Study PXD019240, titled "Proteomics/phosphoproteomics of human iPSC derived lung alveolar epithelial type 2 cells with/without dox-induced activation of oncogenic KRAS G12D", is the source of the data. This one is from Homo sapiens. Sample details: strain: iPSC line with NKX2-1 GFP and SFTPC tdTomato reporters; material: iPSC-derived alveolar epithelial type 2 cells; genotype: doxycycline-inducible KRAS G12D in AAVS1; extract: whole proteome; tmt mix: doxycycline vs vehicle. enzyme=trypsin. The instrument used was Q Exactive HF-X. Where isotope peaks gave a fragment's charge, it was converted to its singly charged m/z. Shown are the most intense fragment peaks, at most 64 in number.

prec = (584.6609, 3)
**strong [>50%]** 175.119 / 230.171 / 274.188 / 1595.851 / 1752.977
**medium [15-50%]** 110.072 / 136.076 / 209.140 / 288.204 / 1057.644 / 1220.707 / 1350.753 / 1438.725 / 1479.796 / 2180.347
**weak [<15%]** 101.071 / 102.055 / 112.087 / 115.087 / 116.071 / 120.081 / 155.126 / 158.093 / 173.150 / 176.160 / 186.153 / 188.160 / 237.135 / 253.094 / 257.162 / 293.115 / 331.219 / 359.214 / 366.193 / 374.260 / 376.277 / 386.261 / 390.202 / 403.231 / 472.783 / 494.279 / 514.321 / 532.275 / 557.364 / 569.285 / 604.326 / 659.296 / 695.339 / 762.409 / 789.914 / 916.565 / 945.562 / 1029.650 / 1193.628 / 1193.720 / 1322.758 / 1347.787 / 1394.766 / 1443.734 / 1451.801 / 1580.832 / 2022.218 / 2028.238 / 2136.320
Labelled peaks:
230.171,whole tag
274.188,y2
175.119,y1
1057.644,b5
136.076,imm. Y
1220.707,b6
1029.650,a5
158.093,y1-NH3
403.231,y3
331.219,a1
472.783,b4^2+
102.055,imm. E
257.162,y2-NH3
695.339,y5
359.214,b1
569.285,b3-H2O
112.087,imm. R-NH3
532.275,y4
Match: [+229.1629]-ENNK[+229.1629]LYEEVR
Estimated probability: 99%
Formula: C71[13C]8H128N18[15N]2O24
Calculated mass: 1750.9619 Da
Explained intensity: 38%
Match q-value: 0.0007
Taxon: Homo sapiens
Neutral mass: 1750.961 Da